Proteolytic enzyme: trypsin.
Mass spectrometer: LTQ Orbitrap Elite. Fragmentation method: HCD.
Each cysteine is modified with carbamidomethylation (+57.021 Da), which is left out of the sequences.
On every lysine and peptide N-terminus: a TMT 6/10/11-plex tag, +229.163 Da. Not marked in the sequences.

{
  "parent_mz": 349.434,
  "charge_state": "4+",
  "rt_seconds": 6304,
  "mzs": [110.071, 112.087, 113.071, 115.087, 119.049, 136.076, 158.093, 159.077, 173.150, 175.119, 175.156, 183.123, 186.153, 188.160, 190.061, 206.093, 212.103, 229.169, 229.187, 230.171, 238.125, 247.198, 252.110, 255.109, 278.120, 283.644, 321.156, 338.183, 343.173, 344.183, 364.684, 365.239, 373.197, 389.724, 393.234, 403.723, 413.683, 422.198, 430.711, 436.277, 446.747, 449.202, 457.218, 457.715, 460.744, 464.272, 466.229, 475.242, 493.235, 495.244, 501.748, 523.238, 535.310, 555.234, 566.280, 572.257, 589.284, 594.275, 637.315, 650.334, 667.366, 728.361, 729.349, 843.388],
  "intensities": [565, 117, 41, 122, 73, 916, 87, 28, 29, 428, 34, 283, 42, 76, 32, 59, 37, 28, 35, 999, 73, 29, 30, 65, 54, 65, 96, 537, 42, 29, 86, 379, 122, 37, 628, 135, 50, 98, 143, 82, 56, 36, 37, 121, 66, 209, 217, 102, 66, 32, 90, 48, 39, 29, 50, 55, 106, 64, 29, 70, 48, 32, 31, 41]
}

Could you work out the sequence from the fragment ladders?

Since the precursor at m/z 349.434 has charge 4+, its neutral mass is 1393.707 Da.

From a start of water plus a proton (19.018), the y ions read from the C-terminal end:
y1 175.119: +156.101 = R
y2 338.183: +163.064 = Y
y3 475.242: +137.059 = H
y4 589.284: +114.042 = N
Gap from the last y ion to MH+: 805.43 = a gap, left open

With a proton (1.007) as the starting point, the b ladder from the N-terminus reads:
b1 393.234: +392.227 = Y with the terminal +229.16
b2 464.272: +71.038 = A
b3 535.310: +71.038 = A
b4 650.334: +115.024 = D

Joining the ladders at b 650.334 and y 589.284: 156.10 = R

Answer: the peptide is YAADRNHYR, with calculated mass 1393.705 Da.

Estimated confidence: secure
Ion assignments: 230.171 [whole tag] | 136.076 [imm Y] | 393.234 [b1+] | 110.071 [imm H] | 338.183 [y2+] | 175.119 [y1+] | 365.239 [a1+] | 466.229 [y7++] | 464.272 [b2+] | 430.711 [y6++] | 403.723 [b5++] | 373.197 [y5++] | 457.715 [y7-NH3++] | 112.087 [imm R-NH3] | 589.284 [y4+] | 475.242 [y3+] | 422.198 [y6-NH3++] | 321.156 [y2-NH3+] | 501.748 [y8++] | 158.093 [y1-NH3+] | 364.684 [y5-NH3++] | 436.277 [a2+] | 238.125 [y3++] | 650.334 [b4+] | 460.744 [b6++] | 493.235 [y8-NH3++] | 572.257 [y4-NH3+] | 523.238 [DRNH internal] | 343.173 [ADR internal] | 843.388 [y6-NH3+] | 535.310 [b3+] | 457.218 [ADRN internal] | 728.361 [y5-NH3+] | 252.110 [NH internal]